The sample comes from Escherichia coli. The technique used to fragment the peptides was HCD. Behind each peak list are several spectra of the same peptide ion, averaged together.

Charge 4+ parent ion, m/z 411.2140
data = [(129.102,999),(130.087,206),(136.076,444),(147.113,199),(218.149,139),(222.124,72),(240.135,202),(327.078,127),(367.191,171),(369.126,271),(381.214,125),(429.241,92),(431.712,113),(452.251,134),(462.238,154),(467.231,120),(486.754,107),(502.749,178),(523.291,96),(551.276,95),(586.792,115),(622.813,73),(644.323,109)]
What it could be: {"EKPAVRGHDEAAYAK": "99%"}
PTMs: none; Monoisotopic mass: 1640.8271 Da; Bonds covered: 7 of 14
Fragment annotation:
ion	m/z
y1-H2O	129.102
y1-NH3	130.087
imm Y	136.076
y1	147.113
y2	218.149
b2-H2O	240.135
y3	381.214
b8-H2O++	429.241
y4	452.251
y13+++	462.238
b9-H2O++	486.754
y5	523.291
b10-H2O++	551.276
b11-H2O++	586.792
y12++	644.323